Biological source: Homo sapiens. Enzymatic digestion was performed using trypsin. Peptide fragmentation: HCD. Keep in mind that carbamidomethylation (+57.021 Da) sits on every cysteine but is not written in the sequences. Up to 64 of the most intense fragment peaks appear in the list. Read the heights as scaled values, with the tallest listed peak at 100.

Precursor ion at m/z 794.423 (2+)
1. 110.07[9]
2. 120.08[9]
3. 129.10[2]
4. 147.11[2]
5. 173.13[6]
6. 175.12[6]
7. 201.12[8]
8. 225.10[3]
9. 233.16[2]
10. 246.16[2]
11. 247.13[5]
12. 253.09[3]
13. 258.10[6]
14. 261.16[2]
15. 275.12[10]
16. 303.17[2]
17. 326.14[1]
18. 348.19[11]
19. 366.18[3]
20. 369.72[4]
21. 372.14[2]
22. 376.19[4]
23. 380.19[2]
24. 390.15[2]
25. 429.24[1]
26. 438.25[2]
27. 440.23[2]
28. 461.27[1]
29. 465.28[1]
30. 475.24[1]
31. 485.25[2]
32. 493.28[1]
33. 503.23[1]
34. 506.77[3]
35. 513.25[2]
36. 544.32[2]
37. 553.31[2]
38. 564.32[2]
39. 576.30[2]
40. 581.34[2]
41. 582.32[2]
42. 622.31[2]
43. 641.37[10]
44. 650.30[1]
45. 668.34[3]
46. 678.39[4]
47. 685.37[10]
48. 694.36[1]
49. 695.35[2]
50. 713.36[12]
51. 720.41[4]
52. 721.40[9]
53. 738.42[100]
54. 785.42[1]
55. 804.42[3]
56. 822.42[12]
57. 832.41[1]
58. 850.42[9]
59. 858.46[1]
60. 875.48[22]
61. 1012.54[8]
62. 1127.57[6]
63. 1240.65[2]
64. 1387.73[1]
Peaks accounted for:
175.12  y(1) +R
246.16  y(2) +A
544.32  y(5) +GQI
641.37  y(6) +P
738.42  y(7) +P
369.72  y(7)++
875.48  y(8) +H
438.25  y(8)++
1012.54  y(9) +H
506.77  y(9)++
1127.57  y(10) +N[Deamidated]
1240.65  y(11) +I
1387.73  y(12) +F
694.36  y(12)++
201.12  b(2) +SL
348.19  b(3) +F
461.27  b(4) +I
576.30  b(5) +N[Deamidated]
713.36  b(6) +H
850.42  b(7) +H
721.40  y(7)-NH3
858.46  y(8)-NH3
695.35  b(6)-H2O
832.41  b(7)-H2O
173.13  a(2)
685.37  a(6)
822.42  a(7)
785.42  precursor-H2O++
225.10  internal N[Deamidated]H-CO
233.16  internal LF-CO
247.13  internal HH-CO
253.09  internal N[Deamidated]H
261.16  internal LF
275.12  internal HH
366.18  internal IN[Deamidated]H
376.19  internal FIN[Deamidated]
380.19  internal PPGQ
390.15  internal N[Deamidated]HH
493.28  internal PPGQI
503.23  internal IN[Deamidated]HH
513.25  internal FIN[Deamidated]H
564.32  internal PPGQIA
110.07  immonium H
120.08  immonium F
Best hit: SLFIN[Deamidated]HHPPGQIAR
Match confidence: 0.99
Bonds covered: 10 of 13; Observed mass: 1586.831 Da; Residues the ladder does not order: S1-L2, G10-I12